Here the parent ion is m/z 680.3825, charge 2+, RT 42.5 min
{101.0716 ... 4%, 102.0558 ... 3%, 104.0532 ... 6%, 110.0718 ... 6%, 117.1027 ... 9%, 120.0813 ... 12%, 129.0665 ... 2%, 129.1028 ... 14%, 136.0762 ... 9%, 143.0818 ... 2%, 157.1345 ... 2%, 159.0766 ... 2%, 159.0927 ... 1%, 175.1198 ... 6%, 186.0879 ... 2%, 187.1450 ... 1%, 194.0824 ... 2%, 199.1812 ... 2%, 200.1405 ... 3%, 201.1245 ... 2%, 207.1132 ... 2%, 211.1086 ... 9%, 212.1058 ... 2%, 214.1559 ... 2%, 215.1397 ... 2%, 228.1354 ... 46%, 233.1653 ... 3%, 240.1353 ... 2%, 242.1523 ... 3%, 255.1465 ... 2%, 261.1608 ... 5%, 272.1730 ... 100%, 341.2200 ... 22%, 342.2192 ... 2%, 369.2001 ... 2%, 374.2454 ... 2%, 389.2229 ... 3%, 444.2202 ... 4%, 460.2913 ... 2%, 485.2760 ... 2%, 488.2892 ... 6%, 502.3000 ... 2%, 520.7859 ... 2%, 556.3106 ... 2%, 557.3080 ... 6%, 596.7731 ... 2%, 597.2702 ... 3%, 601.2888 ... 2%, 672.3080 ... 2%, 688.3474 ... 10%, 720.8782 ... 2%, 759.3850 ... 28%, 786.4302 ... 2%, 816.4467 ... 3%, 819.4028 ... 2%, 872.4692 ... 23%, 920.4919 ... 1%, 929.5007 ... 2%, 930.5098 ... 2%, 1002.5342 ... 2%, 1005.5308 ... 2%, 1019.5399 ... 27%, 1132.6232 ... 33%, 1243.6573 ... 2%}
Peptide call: VQLFIAMLGDPR 0.99
PTMs: none
Share of listed intensity explained: 78%
Bond coverage: 9 of 11
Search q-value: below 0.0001
Source protein: DNA-binding domain, excisionase family (DVU_3193, Q725M0)
Protein positions: 329-340
Taxon: Nitratidesulfovibrio vulgaris
Observed mass: 1358.750 Da
Residues the ladder does not order: V1-Q2, G9-D10
Identified fragments: y2 (272.1730), b2 (228.1354), y10 (1132.6232), y7 (759.3850), y9 (1019.5399), y8 (872.4692), b3 (341.2200), immonium F (120.0813), y6 (688.3474), b2-NH3 (211.1086), y5 (557.3080), b4 (488.2892), y1 (175.1198), immonium M (104.0532), int LF (261.1608), immonium Q (101.0716), y4 (444.2202), int QLF (389.2229), int QL (242.1523), int LF-CO (233.1653), a2 (200.1405), y2-NH3 (255.1465), a4 (460.2913), int LFI (374.2454), int QL-CO (214.1559), y11-NH3 (1243.6573), b7-NH3 (786.4302)

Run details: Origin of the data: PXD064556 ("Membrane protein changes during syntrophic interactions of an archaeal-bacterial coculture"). Species listed for the study: Nitratidesulfovibrio vulgaris str. Hildenborough and Methanococcus maripaludis S2. The sample: material: whole cells; medium: CCMA medium, anaerobic, 37 °C; time: stationary phase. Digestion was done with trypsin. Instrument: Orbitrap Exploris 480; fragmentation: HCD.